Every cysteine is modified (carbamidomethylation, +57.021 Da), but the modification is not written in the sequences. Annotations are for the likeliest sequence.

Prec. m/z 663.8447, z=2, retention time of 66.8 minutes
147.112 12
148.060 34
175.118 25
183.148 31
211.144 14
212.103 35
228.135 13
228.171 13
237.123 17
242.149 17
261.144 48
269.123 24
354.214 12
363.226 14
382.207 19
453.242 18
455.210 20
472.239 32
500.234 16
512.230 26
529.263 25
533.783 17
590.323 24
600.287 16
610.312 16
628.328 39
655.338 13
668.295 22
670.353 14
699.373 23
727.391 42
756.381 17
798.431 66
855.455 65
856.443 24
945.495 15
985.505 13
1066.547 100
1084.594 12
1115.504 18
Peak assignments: 148.060 (y1), 211.144 (b2-NH3), 212.103 (internal PN), 228.135 (internal NL), 228.171 (b2), 261.144 (y2), 269.123 (internal GPN), 382.207 (b4-H2O), 455.210 (y4-NH3), 472.239 (y4), 512.230 (y5-NH3), 529.263 (y5), 533.783 (b11(2+)), 590.323 (b12(2+)), 600.287 (y6), 610.312 (b6-H2O), 628.328 (b6), 655.338 (precursor-NH3(2+)), 699.373 (y7), 727.391 (b7), 798.431 (b8), 855.455 (b9), 1066.547 (b11)
Best hit: VKGDLDVAGPNLE
Estimated confidence: 99%
PTMs: none | Chemical formula: C57H95N15O21 | Calculated mass: 1325.6827 Da | Error: -5.9 ppm | Share of listed intensity explained: 71% | Neutral mass: 1325.675 Da | Stretches of unproven order: V1-K2, G3-D6, P10-N11

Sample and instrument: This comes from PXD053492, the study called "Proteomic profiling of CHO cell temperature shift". Biological source: Cricetulus griseus. Recorded for this sample: strain: CHO-K1 (monoclonal antibody producing); material: cells; medium: SFM-II; treatment: temperature shift to 31 °C. For digestion, trypsin was used. Fragmentation by HCD; spectra measured on Orbitrap Eclipse.